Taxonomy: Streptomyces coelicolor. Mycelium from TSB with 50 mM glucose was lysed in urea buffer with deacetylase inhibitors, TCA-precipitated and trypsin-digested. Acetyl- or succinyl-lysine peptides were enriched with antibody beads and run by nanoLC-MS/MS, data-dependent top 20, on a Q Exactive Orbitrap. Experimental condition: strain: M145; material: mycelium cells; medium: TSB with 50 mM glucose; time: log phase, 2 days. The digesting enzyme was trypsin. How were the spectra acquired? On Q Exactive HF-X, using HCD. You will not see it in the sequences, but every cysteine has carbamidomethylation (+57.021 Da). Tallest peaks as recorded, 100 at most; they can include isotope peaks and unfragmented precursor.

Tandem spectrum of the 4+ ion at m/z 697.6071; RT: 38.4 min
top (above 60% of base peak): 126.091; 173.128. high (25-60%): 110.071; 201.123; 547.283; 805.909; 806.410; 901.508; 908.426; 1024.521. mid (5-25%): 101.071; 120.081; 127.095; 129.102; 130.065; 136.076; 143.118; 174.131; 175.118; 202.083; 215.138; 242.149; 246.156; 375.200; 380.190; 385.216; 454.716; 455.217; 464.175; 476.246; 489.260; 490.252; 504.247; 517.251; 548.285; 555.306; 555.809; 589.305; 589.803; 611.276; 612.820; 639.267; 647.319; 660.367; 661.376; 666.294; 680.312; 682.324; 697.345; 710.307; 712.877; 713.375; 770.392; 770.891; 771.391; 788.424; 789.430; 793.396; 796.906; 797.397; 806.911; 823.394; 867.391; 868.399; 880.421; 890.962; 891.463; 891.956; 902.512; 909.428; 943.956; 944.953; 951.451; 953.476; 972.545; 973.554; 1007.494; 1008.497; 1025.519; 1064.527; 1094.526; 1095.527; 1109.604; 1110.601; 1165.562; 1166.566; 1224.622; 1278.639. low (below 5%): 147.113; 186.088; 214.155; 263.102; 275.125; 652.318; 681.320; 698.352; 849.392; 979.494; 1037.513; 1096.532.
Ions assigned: 126.091 (immonium K(ac)-NH3); 173.128 (internal-SL-CO); 805.909 (y15 2+); 806.410 (y15 2+ isotope); 908.426 (b7); 547.283 (y5); 901.508 (y8); 110.071 (immonium H); 201.123 (internal-SL); 660.367 (y6); 788.424 (y7); 1007.494 (b8); 890.962 (y16 2+); 770.392 (y14 2+); 972.545 (y9); 454.716 (b7 2+); 246.156 (y2); 770.891 (y14 2+ isotope); 891.463 (y16 2+ isotope); 476.246 (y4); 712.877 (y13 2+); 680.312 (b5); 136.076 (immonium Y); 713.375 (y13 2+ isotope); 771.391 (y14 2+ 2nd isotope); 555.306 (y10 2+); 909.428 (b7 isotope); 806.911 (y15 2+ 2nd isotope); 517.251 (b4); 589.305 (b9 2+); 455.217 (b7 2+ isotope); 1008.497 (b8 isotope); 101.071 (immonium Q); 175.118 (y1); 902.512 (y8 isotope); 793.396 (b6); 1109.604 (y10); 174.131 (internal-SL-CO isotope); 789.430 (y7 isotope); 973.554 (y9 isotope); 589.803 (b9 2+ isotope); 215.138 (a2); 796.906 (y15-H2O 2+); 1064.527 (b18 2+); 1224.622 (y11); 548.285 (y5 isotope); 797.397 (y15-NH3 2+); 143.118 (immonium K(ac)); 242.149 (internal-K[+42.0106]A); 127.095 (immonium K(ac)-NH3 isotope); 612.820 (y11 2+); 555.809 (y10 2+ isotope); 380.190 (b3); 943.956 (b16 2+); 1110.601 (y10 isotope); 504.247 (b8 2+); 489.260 (a4); 375.200 (y3); 661.376 (y6 isotope); 275.125 (internal-HH); 652.318 (a5); 214.155 (internal-K[+42.0106]A-CO); 979.494 (a8); 681.320 (b5 isotope)
Interpretation: IEHHYLDVK[+42.0106]ADSLDHALQLATEAR (confidence 99%)
PTMs: acetylation on K9
Monoisotopic mass: 2786.3988 Da
Precursor error: +0.2 ppm
Matched intensity: 76%
Backbone bonds with an ion: 20 of 23
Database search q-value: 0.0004
Neutral mass: 2786.399 Da
Stretches of unproven order: I1-H3, S12-L13